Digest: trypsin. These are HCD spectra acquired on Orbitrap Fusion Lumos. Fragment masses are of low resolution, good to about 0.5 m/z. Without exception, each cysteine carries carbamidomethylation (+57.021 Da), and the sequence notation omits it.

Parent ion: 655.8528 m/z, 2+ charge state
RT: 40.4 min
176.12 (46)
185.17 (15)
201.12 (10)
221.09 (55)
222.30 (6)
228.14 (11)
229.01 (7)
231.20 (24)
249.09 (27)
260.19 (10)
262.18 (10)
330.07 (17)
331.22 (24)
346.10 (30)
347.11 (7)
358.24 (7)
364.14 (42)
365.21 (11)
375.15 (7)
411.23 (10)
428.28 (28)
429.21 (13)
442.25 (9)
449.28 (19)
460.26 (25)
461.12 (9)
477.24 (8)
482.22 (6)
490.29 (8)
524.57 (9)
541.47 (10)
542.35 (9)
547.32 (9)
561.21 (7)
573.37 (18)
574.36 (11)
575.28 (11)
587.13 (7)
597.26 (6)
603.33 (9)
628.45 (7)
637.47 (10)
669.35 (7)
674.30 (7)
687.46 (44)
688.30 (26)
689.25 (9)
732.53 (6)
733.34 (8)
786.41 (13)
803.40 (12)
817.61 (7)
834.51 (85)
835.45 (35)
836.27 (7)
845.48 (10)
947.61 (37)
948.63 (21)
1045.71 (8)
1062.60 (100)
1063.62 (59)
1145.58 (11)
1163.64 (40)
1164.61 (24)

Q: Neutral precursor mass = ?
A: 1309.691 Da, from (m/z − 1.00728) × 2.

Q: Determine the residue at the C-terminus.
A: K (lysine).

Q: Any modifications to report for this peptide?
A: No.

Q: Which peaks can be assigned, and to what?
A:
* 260.19 = y2
* 331.22 = y3
* 460.26 = y4
* 573.37 = y5
* 687.46 = y6
* 834.51 = y7
* 947.61 = y8
* 1062.60 = y9
* 1163.64 = y10
* 249.09 = b2
* 364.14 = b3
* 477.24 = b4
* 1164.61 = b10
* 442.25 = y4-18
* 669.35 = y6-18
* 231.20 = b2-18
* 346.10 = b3-18
* 221.09 = a2
* 449.28 = a4
* 365.21 = b3 iso1
* 461.12 = y4 iso1
* 688.30 = y6 iso1
* 835.45 = y7 iso1
* 948.63 = y8 iso1
* 1063.62 = y9 iso1

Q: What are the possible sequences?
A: FTDLFNLEAIK (confidence 99%)

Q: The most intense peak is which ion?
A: The ion y9 accounts for m/z 1062.60: the last 9 residues (DLFNLEAIK), charge 1+.

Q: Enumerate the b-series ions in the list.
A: b2, b3, b4 and b10.

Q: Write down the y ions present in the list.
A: y2, y3, y4, y5, y6, y7, y8, y9 and y10.